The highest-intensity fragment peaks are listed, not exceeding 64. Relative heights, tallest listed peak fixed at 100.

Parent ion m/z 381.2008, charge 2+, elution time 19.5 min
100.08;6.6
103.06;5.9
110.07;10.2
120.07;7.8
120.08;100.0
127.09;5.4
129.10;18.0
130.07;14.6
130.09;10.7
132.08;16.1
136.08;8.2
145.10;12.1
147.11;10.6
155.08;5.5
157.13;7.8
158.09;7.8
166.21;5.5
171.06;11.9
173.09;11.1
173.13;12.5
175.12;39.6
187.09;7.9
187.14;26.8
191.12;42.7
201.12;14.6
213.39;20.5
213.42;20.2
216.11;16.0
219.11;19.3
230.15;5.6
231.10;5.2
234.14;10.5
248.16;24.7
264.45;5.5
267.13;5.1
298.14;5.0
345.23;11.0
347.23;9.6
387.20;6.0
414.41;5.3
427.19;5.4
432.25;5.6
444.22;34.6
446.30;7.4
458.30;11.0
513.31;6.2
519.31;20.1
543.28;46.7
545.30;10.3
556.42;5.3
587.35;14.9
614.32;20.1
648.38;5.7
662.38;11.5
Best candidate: FAVGPDR
P(correct): 99%
Modifications: none
Theoretical neutral mass: 760.3868 Da
Precursor mass error: +0.3 ppm
Explained intensity: 42%
Cleavages seen: 5 of 6
Precursor neutral mass: 760.387 Da
Fragment annotation: imm F = 120.08, internal GP-CO = 127.09, internal GP = 155.08, y1-NH3 = 158.09, y1 = 175.12, a2 = 191.12, b2 = 219.11, y3 = 387.20, y4-NH3 = 427.19, y4 = 444.22, y5 = 543.28, y6 = 614.32

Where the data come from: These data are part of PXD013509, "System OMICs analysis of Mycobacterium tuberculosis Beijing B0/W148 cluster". The sample analysed here came from Mycobacterium tuberculosis. The sample: material: cells; medium: Middlebrook 7H9 with OADC; extract: whole-cell lysate, in-gel trypsin digest. The proteins were cleaved with trypsin. The instrument used was Q Exactive.